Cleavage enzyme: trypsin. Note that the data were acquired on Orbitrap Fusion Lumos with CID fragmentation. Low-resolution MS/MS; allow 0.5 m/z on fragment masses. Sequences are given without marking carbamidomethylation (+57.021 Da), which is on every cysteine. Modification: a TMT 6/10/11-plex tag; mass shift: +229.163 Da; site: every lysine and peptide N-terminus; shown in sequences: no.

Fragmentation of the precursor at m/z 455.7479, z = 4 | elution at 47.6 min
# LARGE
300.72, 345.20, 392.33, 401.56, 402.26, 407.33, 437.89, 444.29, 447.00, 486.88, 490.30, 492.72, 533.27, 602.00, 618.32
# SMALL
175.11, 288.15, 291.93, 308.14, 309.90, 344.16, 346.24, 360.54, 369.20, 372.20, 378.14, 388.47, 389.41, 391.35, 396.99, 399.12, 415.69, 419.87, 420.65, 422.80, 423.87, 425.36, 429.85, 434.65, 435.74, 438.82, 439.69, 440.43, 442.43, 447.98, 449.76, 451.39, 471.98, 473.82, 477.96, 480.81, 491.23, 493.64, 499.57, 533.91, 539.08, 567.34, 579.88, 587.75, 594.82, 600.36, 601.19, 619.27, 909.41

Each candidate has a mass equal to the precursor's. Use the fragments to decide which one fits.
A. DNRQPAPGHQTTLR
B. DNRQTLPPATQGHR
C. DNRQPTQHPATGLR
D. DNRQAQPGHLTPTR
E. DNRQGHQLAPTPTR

Candidate A.

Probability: 99%
Fragment assignments: 175.11 (y1+ +R) | 288.15 (y2+ +L) | 490.30 (y4+ +TT) | 618.32 (y5+ +Q) | 909.41 (y8+ +PGH) | 492.72 (y13+++) | 345.20 (b1+ +D) | 533.27 (b8++) | 602.00 (b9++ +H) | 401.56 (b9+++) | 444.29 (b10+++ +Q) | 600.36 (y5-H2O+) | 451.39 (precursor-H2O++++) | 491.23 (y4+ isotope) | 619.27 (y5+ isotope)